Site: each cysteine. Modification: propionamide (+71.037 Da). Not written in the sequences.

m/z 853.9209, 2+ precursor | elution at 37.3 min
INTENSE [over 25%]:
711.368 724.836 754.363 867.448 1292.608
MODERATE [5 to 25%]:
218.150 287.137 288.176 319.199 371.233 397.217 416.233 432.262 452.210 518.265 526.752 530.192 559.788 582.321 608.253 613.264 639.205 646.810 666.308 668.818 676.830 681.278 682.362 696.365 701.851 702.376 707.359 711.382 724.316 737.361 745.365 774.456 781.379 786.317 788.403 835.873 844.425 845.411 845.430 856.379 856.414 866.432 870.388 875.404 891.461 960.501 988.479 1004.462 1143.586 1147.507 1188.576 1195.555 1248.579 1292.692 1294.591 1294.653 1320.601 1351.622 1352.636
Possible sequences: {"GAASKPVDDPSMYQLK": "highly likely, 90%"}
Modified residues: none | Calculated monoisotopic mass: 1705.8345 Da | Precursor error: -4.3 ppm | Cleavages seen: 7 of 15 | Source protein: Talin-2 (TLN2, Q9Y4G6) | Species: Homo sapiens | Precursor neutral mass: 1705.827 Da | Order not shown by the fragments: G1-A3, V7-D9, P10-S11, M12-Q14, L15-K16
Peak assignments: {"287.14": "b4", "371.23": "y3-17", "397.22": "b5-18", "646.81": "y11(2+)", "682.36": "y5", "701.85": "y12-18(2+)", "724.32": "b14(2+)", "745.37": "y13-18(2+)", "754.36": "y13(2+)", "781.38": "y14-17(2+)", "845.41": "parent-17(2+)", "866.43": "y7", "1195.56": "y10", "1292.61": "y11"}

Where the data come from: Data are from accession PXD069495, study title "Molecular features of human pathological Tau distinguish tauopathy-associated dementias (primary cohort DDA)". Species sampled: Homo sapiens. Proteolysis: trypsin. MS instrument: timsTOF Pro.